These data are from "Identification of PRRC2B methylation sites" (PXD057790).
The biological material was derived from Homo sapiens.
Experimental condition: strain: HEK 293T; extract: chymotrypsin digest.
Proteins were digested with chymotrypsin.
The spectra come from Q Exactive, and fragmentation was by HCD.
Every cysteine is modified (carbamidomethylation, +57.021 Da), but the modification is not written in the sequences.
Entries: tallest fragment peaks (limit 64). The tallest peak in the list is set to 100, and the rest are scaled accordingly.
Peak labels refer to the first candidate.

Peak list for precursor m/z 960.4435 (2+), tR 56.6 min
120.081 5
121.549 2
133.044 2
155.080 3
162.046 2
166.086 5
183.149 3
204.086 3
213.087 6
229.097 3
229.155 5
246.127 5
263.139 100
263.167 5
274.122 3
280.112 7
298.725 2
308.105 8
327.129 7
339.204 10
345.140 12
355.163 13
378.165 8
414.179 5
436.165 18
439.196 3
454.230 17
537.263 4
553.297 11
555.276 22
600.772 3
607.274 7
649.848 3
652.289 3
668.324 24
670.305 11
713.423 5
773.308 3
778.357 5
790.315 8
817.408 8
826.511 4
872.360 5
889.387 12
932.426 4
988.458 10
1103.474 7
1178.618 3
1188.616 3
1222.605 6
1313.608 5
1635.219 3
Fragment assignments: y1 at 166.086; y2 at 263.139; y3 at 378.165; y5 at 607.274; y7 at 817.408; y8 at 932.426; b2 at 308.105; b3 at 436.165; b6 at 790.315; b7 at 889.387; b8 at 988.458; b9 at 1103.474; b11 at 1313.608; b7-17 at 872.360; a1 at 133.044; a2 at 280.112; internal DP at 213.087; internal QTD-18 at 327.129; internal PIQ at 339.204; internal QTD at 345.140; internal QPE at 355.163; internal PEQV at 454.230; internal PEQVV at 553.297; internal PIQTD at 555.276; internal PEQVVD at 668.324; immonium F at 120.081
Candidates:
  CFQPEQVVDPIQTDPF - 99%
Modified residues: only the fixed ones; Molecular formula: C86H126N20O28S; Intensity explained: 77%; Bonds covered: 10 of 15; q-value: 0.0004; Protein match: Microtubule-associated protein 4 (MAP4, P27816); Protein positions: 126-141; Organism: Homo sapiens; Residues the ladder does not order: C1-F2, P4-Q6, P10-I11, Q12-T13